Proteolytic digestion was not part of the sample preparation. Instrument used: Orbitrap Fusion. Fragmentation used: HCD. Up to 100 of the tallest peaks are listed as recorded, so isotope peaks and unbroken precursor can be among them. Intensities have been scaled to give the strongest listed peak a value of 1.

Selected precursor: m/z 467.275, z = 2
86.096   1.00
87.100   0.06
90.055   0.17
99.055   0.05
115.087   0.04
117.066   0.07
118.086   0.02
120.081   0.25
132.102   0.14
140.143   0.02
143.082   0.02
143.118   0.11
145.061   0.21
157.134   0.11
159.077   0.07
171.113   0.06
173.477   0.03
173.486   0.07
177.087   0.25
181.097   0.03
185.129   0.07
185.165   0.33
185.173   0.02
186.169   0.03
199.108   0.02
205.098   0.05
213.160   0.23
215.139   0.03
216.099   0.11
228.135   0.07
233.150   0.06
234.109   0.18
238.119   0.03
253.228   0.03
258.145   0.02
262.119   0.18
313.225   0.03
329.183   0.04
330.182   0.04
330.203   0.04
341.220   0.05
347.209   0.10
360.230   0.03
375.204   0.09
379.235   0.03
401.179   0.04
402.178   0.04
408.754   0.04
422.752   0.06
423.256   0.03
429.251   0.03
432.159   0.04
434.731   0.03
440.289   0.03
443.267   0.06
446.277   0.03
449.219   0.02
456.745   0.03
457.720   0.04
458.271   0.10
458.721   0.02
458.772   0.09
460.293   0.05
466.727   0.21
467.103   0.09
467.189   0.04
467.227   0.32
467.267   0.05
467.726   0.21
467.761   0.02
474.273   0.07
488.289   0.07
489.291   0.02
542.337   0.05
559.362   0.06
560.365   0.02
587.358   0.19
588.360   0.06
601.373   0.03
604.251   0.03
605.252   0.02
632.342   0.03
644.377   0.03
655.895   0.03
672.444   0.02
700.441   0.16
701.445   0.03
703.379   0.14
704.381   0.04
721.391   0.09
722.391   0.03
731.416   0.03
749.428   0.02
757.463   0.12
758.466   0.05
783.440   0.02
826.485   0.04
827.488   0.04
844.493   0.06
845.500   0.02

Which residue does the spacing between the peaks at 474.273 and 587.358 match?
The two peaks differ by 113.085; this matches leucine or isoleucine (L/I), residue mass 113.084.

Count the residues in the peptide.
A total of 10 residues.

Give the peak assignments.
imm(L/I) 86.096 | imm(L/I) M+1 87.100 | y1 90.055 | internal GS-CO 117.066 | imm(F) 120.081 | internal GL-CO 143.118 | internal GS 145.061 | y2-H2O 159.077 | internal GL 171.113 | y2 177.087 | a2 185.165 | a2 M+1 186.169 | internal FG 205.098 | b2 213.160 | y3-H2O 216.099 | internal GGL 228.135 | y3 234.109 | internal IGS 258.145 | internal FGG 262.119 | y4-H2O 329.183 | internal GGLI 341.220 | b3 360.230 | internal LFGG 375.204 | a5 446.277 | precursor-H2O(2+) 458.271 | precursor-H2O(2+) M+1 458.772 | b5 474.273 | a6 559.362 | a6 M+1 560.365 | b6 587.358 | b6 M+1 588.360 | a7 672.444 | b7 700.441 | b7 M+1 701.445 | y8-H2O 703.379 | y8-H2O M+1 704.381 | y8 721.391 | y8 M+1 722.391 | b8 757.463 | b8 M+1 758.466 | b9-H2O 826.485 | b9-H2O M+1 827.488 | b9 844.493 | b9 M+1 845.500

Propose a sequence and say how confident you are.
VLFGGLIGSA - high, 99%